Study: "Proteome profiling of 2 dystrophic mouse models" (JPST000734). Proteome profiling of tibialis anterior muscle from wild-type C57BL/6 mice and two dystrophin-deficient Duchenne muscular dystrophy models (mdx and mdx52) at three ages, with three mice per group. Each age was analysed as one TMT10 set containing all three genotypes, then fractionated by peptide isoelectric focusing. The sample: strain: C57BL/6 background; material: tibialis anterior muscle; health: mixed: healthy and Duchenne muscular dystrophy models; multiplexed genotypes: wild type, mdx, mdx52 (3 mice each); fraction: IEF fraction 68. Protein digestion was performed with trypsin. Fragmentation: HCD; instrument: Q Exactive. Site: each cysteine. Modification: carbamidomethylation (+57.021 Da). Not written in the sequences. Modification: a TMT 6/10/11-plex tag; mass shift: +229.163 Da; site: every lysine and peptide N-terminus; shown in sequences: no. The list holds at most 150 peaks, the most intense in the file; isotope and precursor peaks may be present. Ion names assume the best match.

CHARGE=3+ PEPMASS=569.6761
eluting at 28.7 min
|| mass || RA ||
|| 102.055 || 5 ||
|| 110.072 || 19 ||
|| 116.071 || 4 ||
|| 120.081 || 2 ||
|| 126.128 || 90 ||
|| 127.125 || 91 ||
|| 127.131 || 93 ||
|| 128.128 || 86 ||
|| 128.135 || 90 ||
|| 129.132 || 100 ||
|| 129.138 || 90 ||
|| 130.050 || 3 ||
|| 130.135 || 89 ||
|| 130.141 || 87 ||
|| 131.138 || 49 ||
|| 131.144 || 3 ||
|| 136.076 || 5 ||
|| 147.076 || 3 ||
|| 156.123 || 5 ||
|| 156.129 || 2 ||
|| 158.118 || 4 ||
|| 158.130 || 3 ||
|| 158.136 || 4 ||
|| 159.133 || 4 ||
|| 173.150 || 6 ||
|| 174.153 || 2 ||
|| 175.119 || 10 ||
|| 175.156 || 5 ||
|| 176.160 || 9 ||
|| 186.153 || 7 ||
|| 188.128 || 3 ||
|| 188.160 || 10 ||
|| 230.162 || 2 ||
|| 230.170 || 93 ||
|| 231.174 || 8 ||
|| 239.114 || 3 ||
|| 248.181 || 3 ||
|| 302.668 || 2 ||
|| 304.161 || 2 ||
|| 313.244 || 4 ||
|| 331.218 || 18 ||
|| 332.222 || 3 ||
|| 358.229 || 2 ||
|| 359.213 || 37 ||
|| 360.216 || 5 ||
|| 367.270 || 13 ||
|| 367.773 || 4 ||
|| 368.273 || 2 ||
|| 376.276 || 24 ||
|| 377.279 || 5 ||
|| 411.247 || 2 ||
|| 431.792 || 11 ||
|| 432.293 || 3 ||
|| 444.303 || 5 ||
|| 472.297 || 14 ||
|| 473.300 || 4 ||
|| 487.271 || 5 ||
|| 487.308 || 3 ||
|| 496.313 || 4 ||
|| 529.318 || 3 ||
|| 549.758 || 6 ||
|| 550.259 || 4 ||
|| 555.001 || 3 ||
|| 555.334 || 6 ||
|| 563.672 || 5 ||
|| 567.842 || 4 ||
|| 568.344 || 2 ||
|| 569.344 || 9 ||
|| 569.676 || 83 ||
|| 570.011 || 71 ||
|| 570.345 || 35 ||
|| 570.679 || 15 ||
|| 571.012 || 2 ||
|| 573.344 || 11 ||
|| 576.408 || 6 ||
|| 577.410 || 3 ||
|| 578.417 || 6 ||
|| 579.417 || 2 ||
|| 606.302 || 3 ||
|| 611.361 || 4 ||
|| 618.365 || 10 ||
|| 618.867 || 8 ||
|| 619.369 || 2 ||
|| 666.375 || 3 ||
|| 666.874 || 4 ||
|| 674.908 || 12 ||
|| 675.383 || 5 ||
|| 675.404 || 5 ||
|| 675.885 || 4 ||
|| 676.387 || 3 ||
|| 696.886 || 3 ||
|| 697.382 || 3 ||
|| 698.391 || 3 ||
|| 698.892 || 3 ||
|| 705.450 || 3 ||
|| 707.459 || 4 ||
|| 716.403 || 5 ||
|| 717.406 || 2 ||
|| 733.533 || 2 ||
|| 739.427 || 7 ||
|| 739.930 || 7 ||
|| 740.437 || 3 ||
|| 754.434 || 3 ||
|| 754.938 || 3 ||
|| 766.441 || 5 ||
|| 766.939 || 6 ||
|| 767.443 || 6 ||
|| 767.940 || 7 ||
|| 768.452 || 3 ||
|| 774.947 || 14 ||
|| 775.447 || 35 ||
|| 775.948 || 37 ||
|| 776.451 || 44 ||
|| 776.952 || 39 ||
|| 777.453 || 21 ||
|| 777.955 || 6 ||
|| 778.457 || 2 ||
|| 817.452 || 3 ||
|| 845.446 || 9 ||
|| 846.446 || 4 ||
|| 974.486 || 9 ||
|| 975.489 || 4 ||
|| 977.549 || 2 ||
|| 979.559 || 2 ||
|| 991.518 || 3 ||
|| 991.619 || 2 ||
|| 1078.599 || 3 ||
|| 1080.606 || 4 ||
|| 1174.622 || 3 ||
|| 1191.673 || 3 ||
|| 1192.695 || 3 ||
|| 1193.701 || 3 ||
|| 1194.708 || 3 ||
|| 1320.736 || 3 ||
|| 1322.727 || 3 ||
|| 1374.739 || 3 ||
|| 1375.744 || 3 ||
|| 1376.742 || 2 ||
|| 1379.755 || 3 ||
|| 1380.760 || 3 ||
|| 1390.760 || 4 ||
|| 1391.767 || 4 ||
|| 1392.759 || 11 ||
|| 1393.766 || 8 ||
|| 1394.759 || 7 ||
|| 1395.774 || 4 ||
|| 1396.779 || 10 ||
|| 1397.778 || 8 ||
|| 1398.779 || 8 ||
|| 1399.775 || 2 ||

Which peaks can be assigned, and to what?
102.055 immonium E
126.128 reporter ion
127.125 reporter ion
127.131 reporter ion
128.128 reporter ion
128.135 reporter ion
129.132 reporter ion
129.138 reporter ion
130.135 reporter ion
130.141 reporter ion
131.138 reporter ion
131.144 reporter ion
230.170 cleaved tag
231.174 cleaved tag 13C
331.218 a1+
332.222 a1+ 13C
359.213 b1+
360.216 b1+ 13C
367.270 y2++
367.773 y2++ 13C
368.273 y2++ 13C2
376.276 y1+
377.279 y1+ 13C
431.792 y3++
432.293 y3++ 13C
444.303 a2+
472.297 b2+
473.300 b2+ 13C
487.308 y4-H2O++
496.313 y4++
555.334 b3-H2O+
563.672 parent-H2O+++
567.842 y5++
568.344 y5++ 13C
569.676 parent+++
570.011 parent+++ 13C
570.345 parent+++ 13C2
570.679 parent+++ 13C3
573.344 b3+
618.365 y6++
618.867 y6++ 13C
619.369 y6++ 13C2
666.375 b7++
666.874 b7++ 13C
674.908 y7++
675.404 y7++ 13C
698.391 b4-H2O+
716.403 b4+
717.406 b4+ 13C
733.533 y2+
817.452 a5+
845.446 b5+
846.446 b5+ 13C
974.486 b6+
975.489 b6+ 13C
991.619 y4+

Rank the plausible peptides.
ELTE(me)EEKK, strong

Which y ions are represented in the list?
y1, y2, y3, y4, y5, y6 and y7.

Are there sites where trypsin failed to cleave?
The peptide has 1, after K7.

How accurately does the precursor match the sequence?
Calculated m/z 569.6763 implies an error of -0.3 ppm.

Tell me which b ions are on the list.
b1, b2, b3, b4, b5, b6 and b7.